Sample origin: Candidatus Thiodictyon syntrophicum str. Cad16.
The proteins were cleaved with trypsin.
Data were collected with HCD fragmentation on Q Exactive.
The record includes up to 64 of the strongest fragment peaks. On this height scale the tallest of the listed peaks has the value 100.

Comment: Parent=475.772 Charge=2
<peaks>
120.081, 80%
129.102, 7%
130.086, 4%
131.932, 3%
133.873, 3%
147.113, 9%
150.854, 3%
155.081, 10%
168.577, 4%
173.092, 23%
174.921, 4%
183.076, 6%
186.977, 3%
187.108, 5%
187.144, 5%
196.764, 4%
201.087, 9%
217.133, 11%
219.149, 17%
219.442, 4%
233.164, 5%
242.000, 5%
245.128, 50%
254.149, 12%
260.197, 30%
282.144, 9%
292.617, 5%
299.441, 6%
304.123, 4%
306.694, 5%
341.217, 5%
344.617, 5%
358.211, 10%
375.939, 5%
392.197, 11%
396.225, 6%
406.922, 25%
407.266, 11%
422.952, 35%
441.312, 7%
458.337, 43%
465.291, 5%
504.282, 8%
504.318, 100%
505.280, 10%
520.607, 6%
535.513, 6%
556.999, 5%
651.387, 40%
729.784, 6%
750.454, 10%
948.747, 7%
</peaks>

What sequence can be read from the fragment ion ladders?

Charge 2+ and m/z 475.772 put the neutral mass of the precursor at 949.529 Da.

y fragments, read from the C-terminus, starting with one water and one proton (19.018):
y1 147.113: +128.095 = K
y2 260.197: +113.084 = L/I
y3 407.266: +147.069 = F
y4 504.318: +97.052 = P
y5 651.387: +147.069 = F
y6 750.454: +99.067 = V
Remainder from the last y ion to MH+: 200.08 = a gap that may be A + E (this step gives no order)

What the steps support is [200.08 Da]VFPFLK; they leave the rest open. L is written for L/I.

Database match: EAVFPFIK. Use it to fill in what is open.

200.08: EA, 200.080 by calculation
The peptide's calculated mass is 949.527 Da.

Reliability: very strong
Peak identities: Imm-F at 120.081; y1-H2O at 129.102; y1-NH3 at 130.086; y1 at 147.113; a2 at 173.092; b2-H2O at 183.076; b2 at 201.087; internal-FP-CO at 217.133; internal-FP at 245.128; y2 at 260.197; b3-H2O at 282.144; internal-PFI at 358.211; internal-FPF at 392.197; y3 at 407.266; y4 at 504.318; internal-FPFI at 505.280; y5 at 651.387; y6 at 750.454